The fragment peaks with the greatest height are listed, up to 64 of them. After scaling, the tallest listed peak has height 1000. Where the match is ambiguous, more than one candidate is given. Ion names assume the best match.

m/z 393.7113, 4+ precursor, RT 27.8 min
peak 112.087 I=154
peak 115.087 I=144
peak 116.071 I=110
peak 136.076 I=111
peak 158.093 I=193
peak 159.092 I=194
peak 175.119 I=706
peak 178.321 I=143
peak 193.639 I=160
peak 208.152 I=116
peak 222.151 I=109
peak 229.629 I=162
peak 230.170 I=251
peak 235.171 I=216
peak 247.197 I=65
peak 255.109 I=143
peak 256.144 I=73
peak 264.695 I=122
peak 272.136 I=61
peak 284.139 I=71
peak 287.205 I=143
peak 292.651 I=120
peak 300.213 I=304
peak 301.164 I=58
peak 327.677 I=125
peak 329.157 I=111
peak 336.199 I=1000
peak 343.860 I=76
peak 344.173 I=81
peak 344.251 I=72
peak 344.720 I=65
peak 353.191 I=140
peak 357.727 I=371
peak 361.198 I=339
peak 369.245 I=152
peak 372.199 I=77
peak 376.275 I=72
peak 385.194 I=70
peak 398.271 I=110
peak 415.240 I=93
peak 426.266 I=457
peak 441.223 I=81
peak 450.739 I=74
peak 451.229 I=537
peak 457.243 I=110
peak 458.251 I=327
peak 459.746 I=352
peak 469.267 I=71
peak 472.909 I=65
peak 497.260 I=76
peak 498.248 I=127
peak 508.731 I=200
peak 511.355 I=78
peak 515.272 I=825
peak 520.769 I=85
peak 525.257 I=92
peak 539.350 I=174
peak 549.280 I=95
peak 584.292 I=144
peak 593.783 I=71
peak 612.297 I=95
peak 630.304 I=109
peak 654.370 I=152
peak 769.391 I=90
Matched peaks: 112.087 Imm-R-NH3 | 158.093 y1-NH3 | 159.092 Imm-W | 175.119 y1 | 193.639 b1++ | 222.151 b2++ | 229.629 y3++ | 230.170 cleaved tag | 256.144 internal PW-CO | 272.136 internal DR | 284.139 internal PW | 327.677 y5-NH3++ | 329.157 internal DRG | 344.173 y2-NH3 | 353.191 b7+++ | 361.198 y2 | 372.199 b8+++ | 385.194 y6-NH3++ | 426.266 b2-NH3 | 441.223 y3-NH3 | 451.229 b6++ | 458.251 y3 | 497.260 y4-H2O | 498.248 y4-NH3 | 508.731 y8++ | 515.272 y4 | 520.769 b7-NH3++ | 539.350 b3-NH3 | 549.280 b8-NH3++ | 593.783 y10++
Putative IDs:
  (+229.16)-RGLDDDRGPWR 0.99
Modified residues: a TMT 6/10/11-plex tag on the N-terminus
Formula: C64[13C]4H107N22[15N]O20
Mass error: -0.4 ppm
Matched intensity: 54%
Bonds covered: 8 of 10
From protein: Eukaryotic translation initiation factor 3 subunit A (EIF3A, Q14152)
Position in protein: 1111-1121
Neutral mass: 1570.816 Da
Stretches of unproven order: none

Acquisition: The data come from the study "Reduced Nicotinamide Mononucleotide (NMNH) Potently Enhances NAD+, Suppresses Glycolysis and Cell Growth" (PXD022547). The sample was obtained from Homo sapiens. Sample conditions: material: cultured cells. Cleaved with trypsin. Data were collected with HCD fragmentation on Orbitrap Fusion Lumos.